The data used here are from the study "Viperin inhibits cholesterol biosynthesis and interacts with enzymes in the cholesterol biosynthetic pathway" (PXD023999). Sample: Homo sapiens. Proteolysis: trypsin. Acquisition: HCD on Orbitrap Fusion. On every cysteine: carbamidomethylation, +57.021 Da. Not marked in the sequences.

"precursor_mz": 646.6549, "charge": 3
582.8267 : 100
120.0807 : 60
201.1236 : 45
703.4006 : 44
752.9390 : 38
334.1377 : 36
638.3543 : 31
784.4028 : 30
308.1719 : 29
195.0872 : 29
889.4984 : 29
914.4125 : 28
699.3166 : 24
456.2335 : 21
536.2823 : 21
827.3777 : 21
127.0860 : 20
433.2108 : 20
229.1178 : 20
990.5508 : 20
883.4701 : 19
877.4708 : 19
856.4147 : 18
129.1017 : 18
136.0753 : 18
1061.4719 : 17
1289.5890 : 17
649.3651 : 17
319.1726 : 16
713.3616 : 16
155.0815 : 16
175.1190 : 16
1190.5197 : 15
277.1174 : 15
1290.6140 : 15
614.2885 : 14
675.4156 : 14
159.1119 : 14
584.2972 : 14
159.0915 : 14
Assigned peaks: F immonium 120.0807; a2 201.1236; IGH internal 308.1719; y8 914.4125; y6 699.3166; y4 456.2335; b5 536.2823; y7 827.3777; b2 229.1178; b8 877.4708; y9 1061.4719; y11 1289.5890; b6 649.3651; y3 319.1726; y1 175.1190; y10 1190.5197; y5 584.2972
Sequence: DLIGHIVEFSQDQHGSR
Certainty: 0.99
Mods: none | Precursor mass error: +1.9 ppm | Bond coverage: 12 of 16 | Species: Homo sapiens | Neutral mass: 1936.943 Da | Order not fixed by the main ion series: D1-L2, I3-H5, G15-S16